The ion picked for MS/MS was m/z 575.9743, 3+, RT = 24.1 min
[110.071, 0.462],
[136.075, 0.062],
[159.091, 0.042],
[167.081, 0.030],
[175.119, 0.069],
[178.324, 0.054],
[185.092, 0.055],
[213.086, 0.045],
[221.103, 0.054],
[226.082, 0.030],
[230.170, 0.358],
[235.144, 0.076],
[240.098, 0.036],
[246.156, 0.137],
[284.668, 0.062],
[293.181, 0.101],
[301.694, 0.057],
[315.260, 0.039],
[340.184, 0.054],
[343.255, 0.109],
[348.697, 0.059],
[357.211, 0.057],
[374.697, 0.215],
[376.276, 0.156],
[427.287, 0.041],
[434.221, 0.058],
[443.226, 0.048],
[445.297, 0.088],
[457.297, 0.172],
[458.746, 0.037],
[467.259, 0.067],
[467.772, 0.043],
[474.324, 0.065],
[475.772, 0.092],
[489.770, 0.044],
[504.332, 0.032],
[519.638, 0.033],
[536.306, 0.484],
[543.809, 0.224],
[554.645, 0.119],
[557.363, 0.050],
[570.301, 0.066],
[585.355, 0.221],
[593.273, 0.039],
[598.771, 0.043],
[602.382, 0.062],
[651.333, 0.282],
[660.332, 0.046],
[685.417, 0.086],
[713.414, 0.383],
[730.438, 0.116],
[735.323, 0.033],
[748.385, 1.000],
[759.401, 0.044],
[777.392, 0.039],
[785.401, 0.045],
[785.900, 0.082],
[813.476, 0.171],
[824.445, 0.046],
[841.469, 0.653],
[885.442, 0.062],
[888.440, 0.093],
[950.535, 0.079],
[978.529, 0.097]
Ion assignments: y(1)+ +K[TMT6plex] = 376.28, y(2)+ +C[Carbamidomethyl] = 536.31, y(3)+ +D = 651.33, y(4)+ +P = 748.39, y(4)++ = 374.70, y(5)+ +H = 885.44, y(5)++ = 443.23, b(1)+ +[TMT6plex]-L = 343.26, b(2)+ +N = 457.30, b(3)+ +Q = 585.36, b(4)+ +Q = 713.41, b(5)+ +Q = 841.47, b(6)+ +H = 978.53, b(6)++ = 489.77, y(5)-H2O++ = 434.22, b(5)-NH3+ = 824.45, a(1)+ = 315.26, a(3)+ = 557.36, a(4)+ = 685.42, a(5)+ = 813.48, a(6)+ = 950.54, precursor-NH3+++ = 570.30, int(PD-CO) = 185.09, int(PD) = 213.09, immonium H = 110.07, tag ion = 230.17
Call: [TMT6plex]-LNQQQHPDC[Carbamidomethyl]K[TMT6plex]
Match confidence: very strong, 99%
Lower-ranked matches: none in contention
Mods: a TMT 6/10/11-plex tag on the N-terminus, carbamidomethylation on C9 and a TMT 6/10/11-plex tag on K10 | Mass error: -1.3 ppm | Bonds covered: 9 of 9 | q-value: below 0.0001

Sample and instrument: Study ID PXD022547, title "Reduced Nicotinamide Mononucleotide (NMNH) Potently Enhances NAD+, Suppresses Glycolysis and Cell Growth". Source organism: Homo sapiens. The sample: material: cultured cells. The sample was digested using trypsin. Which instrument and fragmentation? Orbitrap Fusion Lumos and HCD.